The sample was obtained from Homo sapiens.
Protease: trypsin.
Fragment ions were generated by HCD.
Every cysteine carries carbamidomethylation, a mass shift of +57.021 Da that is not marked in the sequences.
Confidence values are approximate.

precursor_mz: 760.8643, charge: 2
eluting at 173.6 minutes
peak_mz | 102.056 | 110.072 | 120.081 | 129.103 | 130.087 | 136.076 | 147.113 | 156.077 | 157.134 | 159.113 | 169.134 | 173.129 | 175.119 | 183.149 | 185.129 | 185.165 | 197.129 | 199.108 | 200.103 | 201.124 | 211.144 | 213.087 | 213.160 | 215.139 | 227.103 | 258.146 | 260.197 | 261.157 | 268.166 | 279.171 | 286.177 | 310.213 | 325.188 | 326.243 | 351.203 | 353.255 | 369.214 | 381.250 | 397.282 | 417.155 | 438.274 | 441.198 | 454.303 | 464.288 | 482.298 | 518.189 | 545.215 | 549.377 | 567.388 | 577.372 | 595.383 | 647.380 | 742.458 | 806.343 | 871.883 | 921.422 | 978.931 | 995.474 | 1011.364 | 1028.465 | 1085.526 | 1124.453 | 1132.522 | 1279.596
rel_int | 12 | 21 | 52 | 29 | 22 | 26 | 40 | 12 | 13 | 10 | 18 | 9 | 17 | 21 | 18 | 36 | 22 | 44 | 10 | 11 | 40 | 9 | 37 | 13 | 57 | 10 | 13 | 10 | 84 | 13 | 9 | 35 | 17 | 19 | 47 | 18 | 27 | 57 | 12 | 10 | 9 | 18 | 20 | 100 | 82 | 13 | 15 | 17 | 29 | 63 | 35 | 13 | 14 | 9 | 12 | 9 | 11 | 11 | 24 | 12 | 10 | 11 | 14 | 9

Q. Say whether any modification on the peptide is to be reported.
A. The answer is no.

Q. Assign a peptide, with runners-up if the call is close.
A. {"VILALGDYMGATCH": "very strong"}

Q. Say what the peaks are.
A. y1 156.077 | y3 417.155 | y5 545.215 | y9 1011.364 | y10 1124.453 | b2 213.160 | b3 326.243 | b4 397.282 | b6 567.388 | b6-H2O 549.377 | a2 185.165 | imm. H 110.072 | imm. Y 136.076

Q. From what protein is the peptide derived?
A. Eukaryotic initiation factor 4A-II (EIF4A2, Q14240), residues 120 to 133.

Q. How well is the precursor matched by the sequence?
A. The calculated m/z equals 760.8654; accordingly, the error equals -1.5 ppm.

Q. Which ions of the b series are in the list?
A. b2, b3, b4 and b6.